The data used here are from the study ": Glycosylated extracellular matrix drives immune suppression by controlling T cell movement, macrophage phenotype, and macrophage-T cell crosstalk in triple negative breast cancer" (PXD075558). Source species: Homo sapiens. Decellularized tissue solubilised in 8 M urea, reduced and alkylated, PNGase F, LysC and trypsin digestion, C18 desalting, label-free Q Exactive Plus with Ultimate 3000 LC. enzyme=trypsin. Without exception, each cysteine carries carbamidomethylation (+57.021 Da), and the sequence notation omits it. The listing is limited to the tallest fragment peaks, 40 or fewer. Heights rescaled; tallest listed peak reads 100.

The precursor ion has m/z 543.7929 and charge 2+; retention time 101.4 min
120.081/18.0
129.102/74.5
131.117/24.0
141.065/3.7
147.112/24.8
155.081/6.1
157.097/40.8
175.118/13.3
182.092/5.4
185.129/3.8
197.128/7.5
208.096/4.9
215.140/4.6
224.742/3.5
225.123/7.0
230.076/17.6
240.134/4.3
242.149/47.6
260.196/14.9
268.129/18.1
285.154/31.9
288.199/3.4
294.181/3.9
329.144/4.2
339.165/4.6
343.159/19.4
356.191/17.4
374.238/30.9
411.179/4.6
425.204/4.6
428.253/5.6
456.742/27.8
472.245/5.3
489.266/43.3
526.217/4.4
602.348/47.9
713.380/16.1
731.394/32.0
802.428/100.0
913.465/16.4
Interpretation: (+43.01)-LQAEIDNIK (0.90)
Modified residues: carbamylation on the N-terminus
Elemental formula: C46H79N13O17
Mass error: -0.4 ppm
Share of listed intensity explained: 76%
Bonds covered: 8 of 8
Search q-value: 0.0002
Taxon: Homo sapiens
Neutral mass: 1085.571 Da
Residues the ladder does not order: none
Fragment matches: 129.102 (a1); 147.112 (y1); 157.097 (b1); 230.076 (int DN); 260.196 (y2); 268.129 (b2-NH3); 285.154 (b2); 329.144 (int QAE); 339.165 (b3-NH3); 343.159 (int IDN); 356.191 (b3); 374.238 (y3); 456.742 (y8-H2O^2+); 489.266 (y4); 602.348 (y5); 713.380 (y6-H2O); 731.394 (y6); 802.428 (y7); 913.465 (y8-NH3)